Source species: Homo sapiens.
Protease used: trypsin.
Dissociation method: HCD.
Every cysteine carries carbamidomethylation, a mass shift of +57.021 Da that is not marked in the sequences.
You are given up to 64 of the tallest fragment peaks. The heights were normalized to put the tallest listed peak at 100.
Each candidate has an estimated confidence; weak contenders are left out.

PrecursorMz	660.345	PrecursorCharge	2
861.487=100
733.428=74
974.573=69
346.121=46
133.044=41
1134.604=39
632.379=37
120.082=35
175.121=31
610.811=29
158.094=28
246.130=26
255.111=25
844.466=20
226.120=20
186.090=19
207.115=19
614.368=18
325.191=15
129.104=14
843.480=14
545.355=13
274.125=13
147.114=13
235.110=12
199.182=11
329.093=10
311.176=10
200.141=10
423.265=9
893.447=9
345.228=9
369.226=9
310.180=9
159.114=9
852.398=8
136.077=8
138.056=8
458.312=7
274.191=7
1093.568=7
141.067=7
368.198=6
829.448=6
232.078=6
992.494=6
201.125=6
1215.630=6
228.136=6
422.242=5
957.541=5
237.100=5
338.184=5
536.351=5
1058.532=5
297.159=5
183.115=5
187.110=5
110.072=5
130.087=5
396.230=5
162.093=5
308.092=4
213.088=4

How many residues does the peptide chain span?
Its length is 12 residues.

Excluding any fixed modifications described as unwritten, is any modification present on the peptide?
Negative.

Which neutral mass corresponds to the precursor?
Taking the proton mass 1.00728 off the m/z and then multiplying by 2 gives 1318.675 Da.

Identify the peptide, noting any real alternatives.
NACLQTSSLAVR (99%)

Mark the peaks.
- 175.12: y1
- 274.19: y2
- 345.23: y3
- 458.31: y4
- 632.38: y6
- 733.43: y7
- 861.49: y8
- 974.57: y9
- 1134.60: y10
- 186.09: b2
- 346.12: b3
- 614.37: y6-H2O
- 843.48: y8-H2O
- 844.47: y8-NH3
- 422.24: y8-H2O²⁺
- 957.54: y9-NH3
- 329.09: b3-NH3
- 158.09: a2
- 183.12: int(SL-H2O)
- 201.13: int(SL)
- 232.08: int(AC)
- 246.13: int(CL-CO)
- 274.13: int(CL)
- 133.04: C(cam) immonium